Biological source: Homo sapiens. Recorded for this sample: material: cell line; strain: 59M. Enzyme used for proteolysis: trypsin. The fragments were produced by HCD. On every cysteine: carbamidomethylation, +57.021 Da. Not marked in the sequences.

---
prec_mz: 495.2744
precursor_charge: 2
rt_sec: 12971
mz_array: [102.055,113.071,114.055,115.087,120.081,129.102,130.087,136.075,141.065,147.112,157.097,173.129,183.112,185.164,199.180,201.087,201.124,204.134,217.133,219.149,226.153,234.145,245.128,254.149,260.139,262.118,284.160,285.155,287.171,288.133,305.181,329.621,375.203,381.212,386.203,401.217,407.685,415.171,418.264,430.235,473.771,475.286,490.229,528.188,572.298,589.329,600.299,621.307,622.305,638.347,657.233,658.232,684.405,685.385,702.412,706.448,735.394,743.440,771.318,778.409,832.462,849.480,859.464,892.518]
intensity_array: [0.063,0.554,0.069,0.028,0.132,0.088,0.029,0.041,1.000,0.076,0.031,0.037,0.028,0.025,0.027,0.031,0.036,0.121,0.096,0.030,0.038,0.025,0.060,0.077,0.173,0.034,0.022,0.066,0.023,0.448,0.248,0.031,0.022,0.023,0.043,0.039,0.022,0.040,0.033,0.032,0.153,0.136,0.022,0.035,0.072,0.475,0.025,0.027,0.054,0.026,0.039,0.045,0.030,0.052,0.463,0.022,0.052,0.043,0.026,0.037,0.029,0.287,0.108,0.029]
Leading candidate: [Carbamyl]-PFLNGLTGK - secure, 99%
Modified residues: carbamylation on the N-terminus
Formula: C45H72N12O13
Calculated monoisotopic mass: 988.5342 Da
Share of listed intensity explained: 74%
Bond coverage: 8 of 8
Protein: Small nuclear ribonucleoprotein F (SNRPF, P62306)
Protein positions: 9-17
Organism: Homo sapiens
Precursor neutral mass: 988.534 Da
Peak identities:
147.112  y1
204.134  y2
305.181  y3
418.264  y4
475.286  y5
589.329  y6
702.412  y7
849.480  y8
141.065  b1
288.133  b2
401.217  b3
129.102  y1-H2O
130.087  y1-NH3
287.171  y3-H2O
201.124  y4-NH3^2
572.298  y6-NH3
684.405  y7-H2O
685.385  y7-NH3
832.462  y8-NH3
113.071  a1
260.139  a2
285.155  LNG internal
375.203  FLN internal
386.203  NGLT internal
120.081  F immonium